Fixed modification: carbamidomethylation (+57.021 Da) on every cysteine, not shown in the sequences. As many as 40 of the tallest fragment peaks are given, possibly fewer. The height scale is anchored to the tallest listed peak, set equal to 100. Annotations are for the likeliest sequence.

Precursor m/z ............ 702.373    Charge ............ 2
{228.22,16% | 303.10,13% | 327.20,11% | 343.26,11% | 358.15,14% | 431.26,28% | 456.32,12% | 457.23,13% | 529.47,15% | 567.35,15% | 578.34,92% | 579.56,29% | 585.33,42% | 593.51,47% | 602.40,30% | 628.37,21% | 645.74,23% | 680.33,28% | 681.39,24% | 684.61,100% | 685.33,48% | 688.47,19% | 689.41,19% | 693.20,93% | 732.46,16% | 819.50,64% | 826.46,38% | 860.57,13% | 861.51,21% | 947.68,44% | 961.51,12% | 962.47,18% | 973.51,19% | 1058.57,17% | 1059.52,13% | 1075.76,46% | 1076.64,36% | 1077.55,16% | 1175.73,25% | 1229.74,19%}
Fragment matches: [(303.10, "y2"), (431.26, "y3"), (578.34, "y4"), (819.50, "y6"), (947.68, "y7"), (1075.76, "y8"), (602.40, "y9(2+)"), (457.23, "b4"), (585.33, "b5"), (826.46, "b7"), (973.51, "b8"), (1229.74, "b10"), (689.41, "y5-NH3"), (1058.57, "y8-NH3"), (567.35, "b5-H2O"), (680.33, "b6-H2O"), (693.20, "parent-H2O(2+)"), (1059.52, "y8-NH3 M+1"), (1076.64, "y8 M+1")]
Peptide: LSQQQIQFQQR [99%]
Chemical formula: C60H98N20O19; Calculated monoisotopic mass: 1402.7317 Da; Share of listed intensity explained: 57%; Backbone bonds with an ion: 8 of 10; Protein match: Uncharacterized protein (NWMN_0791, A0A0H3KFA4); Protein positions: 329-339; Species: Staphylococcus aureus; Measured neutral mass: 1402.731 Da; Order taken from the database: L1-S2, I6-Q7

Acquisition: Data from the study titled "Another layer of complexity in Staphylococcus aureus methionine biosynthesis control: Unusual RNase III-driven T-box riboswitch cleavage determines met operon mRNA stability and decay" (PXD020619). The origin of the sample is Staphylococcus aureus subsp. aureus str. Newman. The sample: strain: Newman; material: cells; medium: chemically defined medium without methionine; treatment: methionine addition after methionine deprivation; dose: 10 mM methionine. The protein sample was treated with trypsin for digestion. Fragment masses are of low resolution, good to about 0.5 m/z.